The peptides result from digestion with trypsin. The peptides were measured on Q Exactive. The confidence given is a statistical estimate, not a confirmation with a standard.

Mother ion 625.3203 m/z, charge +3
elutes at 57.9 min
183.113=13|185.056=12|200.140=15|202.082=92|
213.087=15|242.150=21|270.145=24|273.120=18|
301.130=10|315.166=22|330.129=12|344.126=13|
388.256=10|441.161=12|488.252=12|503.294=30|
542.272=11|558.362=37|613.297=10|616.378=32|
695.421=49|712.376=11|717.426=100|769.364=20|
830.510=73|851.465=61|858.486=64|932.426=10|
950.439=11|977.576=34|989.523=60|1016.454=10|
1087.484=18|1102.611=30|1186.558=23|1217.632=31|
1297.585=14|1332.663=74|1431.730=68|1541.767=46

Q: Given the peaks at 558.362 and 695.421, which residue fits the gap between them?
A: The separation is 137.059, consistent with histidine (H) at residue mass 137.059.

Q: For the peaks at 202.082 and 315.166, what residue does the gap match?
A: Observed difference: 113.084. Matching residue: leucine or isoleucine (L/I). Residue mass: 113.084.

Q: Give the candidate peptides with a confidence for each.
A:
1. SNIQVDDLMYHGLAAVK (secure)

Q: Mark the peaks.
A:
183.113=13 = unknown|185.056=12 = b2-NH3|200.140=15 = unknown|202.082=92 = b2|
213.087=15 = unknown|242.150=21 = int(IQ)|270.145=24 = unknown|273.120=18 = unknown|
301.130=10 = int(YH)|315.166=22 = b3|330.129=12 = int(VDD)|344.126=13 = unknown|
388.256=10 = y4|441.161=12 = unknown|488.252=12 = unknown|503.294=30 = unknown|
542.272=11 = unknown|558.362=37 = y6|613.297=10 = unknown|616.378=32 = unknown|
695.421=49 = y7|712.376=11 = unknown|717.426=100 = unknown|769.364=20 = unknown|
830.510=73 = unknown|851.465=61 = unknown|858.486=64 = y8|932.426=10 = unknown|
950.439=11 = unknown|977.576=34 = unknown|989.523=60 = y9|1016.454=10 = unknown|
1087.484=18 = unknown|1102.611=30 = y10|1186.558=23 = unknown|1217.632=31 = y11|
1297.585=14 = unknown|1332.663=74 = y12|1431.730=68 = y13|1541.767=46 = y14-H2O
Further peaks fit a co-eluting peptide: TGNFLTISIGAR (2+), giving b3 273.120, y5 503.294, y6 616.378, y7 717.426, y8 830.510, y9 977.576